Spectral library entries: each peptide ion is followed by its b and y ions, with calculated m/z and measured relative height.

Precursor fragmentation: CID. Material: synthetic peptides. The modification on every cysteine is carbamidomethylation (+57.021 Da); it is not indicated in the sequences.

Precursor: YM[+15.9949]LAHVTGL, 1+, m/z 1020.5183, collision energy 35
BEGIN PEAKS
mz: 311.106 RelativeIntensity: 1 assignment: b(2)
mz: 424.190 RelativeIntensity: 1 assignment: b(3)
mz: 495.227 RelativeIntensity: 3 assignment: b(4)
mz: 526.298 RelativeIntensity: 19 assignment: y(5)
mz: 597.336 RelativeIntensity: 7 assignment: y(6)
mz: 632.286 RelativeIntensity: 32 assignment: b(5)
mz: 710.420 RelativeIntensity: 9 assignment: y(7)
mz: 731.354 RelativeIntensity: 100 assignment: b(6)
mz: 832.402 RelativeIntensity: 46 assignment: b(7)
mz: 889.424 RelativeIntensity: 20 assignment: b(8)
END PEAKS

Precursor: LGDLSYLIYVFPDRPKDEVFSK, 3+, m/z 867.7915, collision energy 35
BEGIN PEAKS
mz: 286.140 RelativeIntensity: 8 assignment: b(3)
mz: 381.213 RelativeIntensity: 2 assignment: y(3)
mz: 399.224 RelativeIntensity: 3 assignment: b(4)
mz: 480.282 RelativeIntensity: 4 assignment: y(4)
mz: 486.256 RelativeIntensity: 3 assignment: b(5)
mz: 553.304 RelativeIntensity: 9 assignment: y(9)++
mz: 609.324 RelativeIntensity: 12 assignment: y(5)
mz: 610.817 RelativeIntensity: 4 assignment: y(10)++
mz: 649.319 RelativeIntensity: 7 assignment: b(6)
mz: 659.344 RelativeIntensity: 23 assignment: y(11)++
mz: 724.351 RelativeIntensity: 5 assignment: y(6)
mz: 732.878 RelativeIntensity: 45 assignment: y(12)++
mz: 762.403 RelativeIntensity: 11 assignment: b(7)
mz: 782.412 RelativeIntensity: 28 assignment: y(13)++
mz: 852.446 RelativeIntensity: 1 assignment: y(7)
mz: 875.487 RelativeIntensity: 2 assignment: b(8)
mz: 920.486 RelativeIntensity: 72 assignment: y(15)++
mz: 949.499 RelativeIntensity: 3 assignment: y(8)
mz: 977.028 RelativeIntensity: 71 assignment: y(16)++
mz: 997.025 RelativeIntensity: 2 assignment: b(17)++
mz: 1038.551 RelativeIntensity: 5 assignment: b(9)
mz: 1058.559 RelativeIntensity: 76 assignment: y(17)++
mz: 1061.546 RelativeIntensity: 2 assignment: b(18)++
mz: 1102.075 RelativeIntensity: 100 assignment: y(18)++
mz: 1105.600 RelativeIntensity: 6 assignment: y(9)
mz: 1137.619 RelativeIntensity: 5 assignment: b(10)
mz: 1158.617 RelativeIntensity: 16 assignment: y(19)++
mz: 1184.615 RelativeIntensity: 2 assignment: b(20)++
mz: 1216.131 RelativeIntensity: 18 assignment: y(20)++
mz: 1228.131 RelativeIntensity: 2 assignment: b(21)++
mz: 1244.642 RelativeIntensity: 19 assignment: y(21)++
mz: 1284.688 RelativeIntensity: 4 assignment: b(11)
mz: 1317.680 RelativeIntensity: 3 assignment: y(11)
mz: 1496.767 RelativeIntensity: 1 assignment: b(13)
END PEAKS

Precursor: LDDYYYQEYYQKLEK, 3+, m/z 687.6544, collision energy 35
BEGIN PEAKS
mz: 229.118 RelativeIntensity: 3 assignment: b(2)
mz: 344.145 RelativeIntensity: 3 assignment: b(3)
mz: 486.263 RelativeIntensity: 1 assignment: y(7)++
mz: 507.209 RelativeIntensity: 1 assignment: b(4)
mz: 614.814 RelativeIntensity: 2 assignment: y(9)++
mz: 670.272 RelativeIntensity: 3 assignment: b(5)
mz: 696.346 RelativeIntensity: 9 assignment: y(10)++
mz: 777.877 RelativeIntensity: 34 assignment: y(11)++
mz: 808.456 RelativeIntensity: 1 assignment: y(6)
mz: 859.409 RelativeIntensity: 20 assignment: y(12)++
mz: 916.923 RelativeIntensity: 100 assignment: y(13)++
mz: 974.436 RelativeIntensity: 46 assignment: y(14)++
END PEAKS

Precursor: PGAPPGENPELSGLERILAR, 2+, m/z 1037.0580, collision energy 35
BEGIN PEAKS
mz: 323.171 RelativeIntensity: 1 assignment: b(4)
mz: 359.240 RelativeIntensity: 2 assignment: y(3)
mz: 472.324 RelativeIntensity: 9 assignment: y(4)
mz: 477.246 RelativeIntensity: 2 assignment: b(6)
mz: 564.348 RelativeIntensity: 3 assignment: y(10)++
mz: 606.288 RelativeIntensity: 11 assignment: b(7)
mz: 628.425 RelativeIntensity: 12 assignment: y(5)
mz: 677.396 RelativeIntensity: 4 assignment: y(12)++
mz: 720.331 RelativeIntensity: 11 assignment: b(8)
mz: 734.418 RelativeIntensity: 41 assignment: y(13)++
mz: 757.468 RelativeIntensity: 1 assignment: y(6)
mz: 798.939 RelativeIntensity: 3 assignment: y(14)++
mz: 801.400 RelativeIntensity: 5 assignment: b(16)++
mz: 817.384 RelativeIntensity: 2 assignment: b(9)
mz: 827.450 RelativeIntensity: 9 assignment: y(15)++
mz: 857.942 RelativeIntensity: 2 assignment: b(17)++
mz: 870.552 RelativeIntensity: 3 assignment: y(7)
mz: 875.976 RelativeIntensity: 5 assignment: y(16)++
mz: 914.484 RelativeIntensity: 4 assignment: b(18)++
mz: 924.502 RelativeIntensity: 100 assignment: y(17)++
mz: 927.573 RelativeIntensity: 7 assignment: y(8)
mz: 946.427 RelativeIntensity: 14 assignment: b(10)
mz: 950.002 RelativeIntensity: 6 assignment: b(19)++
mz: 960.021 RelativeIntensity: 30 assignment: y(18)++
mz: 988.532 RelativeIntensity: 7 assignment: y(19)++
mz: 1014.605 RelativeIntensity: 14 assignment: y(9)
mz: 1059.510 RelativeIntensity: 3 assignment: b(11)
mz: 1127.690 RelativeIntensity: 24 assignment: y(10)
mz: 1146.543 RelativeIntensity: 3 assignment: b(12)
mz: 1203.564 RelativeIntensity: 2 assignment: b(13)
mz: 1256.732 RelativeIntensity: 2 assignment: y(11)
mz: 1316.648 RelativeIntensity: 1 assignment: b(14)
mz: 1353.785 RelativeIntensity: 14 assignment: y(12)
mz: 1445.691 RelativeIntensity: 7 assignment: b(15)
mz: 1467.828 RelativeIntensity: 14 assignment: y(13)
mz: 1601.792 RelativeIntensity: 4 assignment: b(16)
mz: 1714.876 RelativeIntensity: 2 assignment: b(17)
mz: 1750.945 RelativeIntensity: 3 assignment: y(16)
mz: 1827.960 RelativeIntensity: 2 assignment: b(18)
mz: 1898.997 RelativeIntensity: 15 assignment: b(19)
END PEAKS

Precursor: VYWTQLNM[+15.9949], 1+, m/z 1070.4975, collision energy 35
BEGIN PEAKS
mz: 393.180 RelativeIntensity: 6 assignment: y(3)
mz: 449.218 RelativeIntensity: 4 assignment: b(3)
mz: 521.239 RelativeIntensity: 18 assignment: y(4)
mz: 550.266 RelativeIntensity: 10 assignment: b(4)
mz: 622.286 RelativeIntensity: 33 assignment: y(5)
mz: 678.325 RelativeIntensity: 34 assignment: b(5)
mz: 791.409 RelativeIntensity: 100 assignment: b(6)
mz: 808.366 RelativeIntensity: 40 assignment: y(6)
mz: 905.452 RelativeIntensity: 54 assignment: b(7)
mz: 971.429 RelativeIntensity: 8 assignment: y(7)
END PEAKS

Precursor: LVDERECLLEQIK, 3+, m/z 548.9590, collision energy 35
BEGIN PEAKS
mz: 213.160 RelativeIntensity: 6 assignment: b(2)
mz: 452.252 RelativeIntensity: 2 assignment: y(7)++
mz: 508.247 RelativeIntensity: 3 assignment: b(8)++
mz: 517.298 RelativeIntensity: 3 assignment: y(4)
mz: 630.382 RelativeIntensity: 4 assignment: y(5)
mz: 659.345 RelativeIntensity: 5 assignment: y(10)++
mz: 693.340 RelativeIntensity: 1 assignment: b(11)++
mz: 716.859 RelativeIntensity: 100 assignment: y(11)++
mz: 743.466 RelativeIntensity: 2 assignment: y(6)
mz: 749.882 RelativeIntensity: 1 assignment: b(12)++
mz: 766.393 RelativeIntensity: 10 assignment: y(12)++
END PEAKS

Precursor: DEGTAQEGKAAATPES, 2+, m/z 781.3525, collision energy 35
BEGIN PEAKS
mz: 332.145 RelativeIntensity: 50 assignment: y(3)
mz: 403.146 RelativeIntensity: 1 assignment: b(4)
mz: 433.193 RelativeIntensity: 24 assignment: y(4)
mz: 474.183 RelativeIntensity: 1 assignment: b(5)
mz: 504.230 RelativeIntensity: 3 assignment: y(5)
mz: 575.267 RelativeIntensity: 2 assignment: y(6)
mz: 602.242 RelativeIntensity: 3 assignment: b(6)
mz: 615.784 RelativeIntensity: 4 assignment: b(13)++
mz: 646.304 RelativeIntensity: 3 assignment: y(7)
mz: 659.318 RelativeIntensity: 2 assignment: y(14)++
mz: 664.310 RelativeIntensity: 2 assignment: b(14)++
mz: 728.831 RelativeIntensity: 11 assignment: b(15)++
mz: 731.284 RelativeIntensity: 6 assignment: b(7)
mz: 831.421 RelativeIntensity: 9 assignment: y(9)
mz: 916.401 RelativeIntensity: 4 assignment: b(9)
mz: 960.463 RelativeIntensity: 6 assignment: y(10)
mz: 987.438 RelativeIntensity: 7 assignment: b(10)
mz: 1058.475 RelativeIntensity: 20 assignment: b(11)
mz: 1088.522 RelativeIntensity: 4 assignment: y(11)
mz: 1129.512 RelativeIntensity: 43 assignment: b(12)
mz: 1159.559 RelativeIntensity: 3 assignment: y(12)
mz: 1230.560 RelativeIntensity: 100 assignment: b(13)
END PEAKS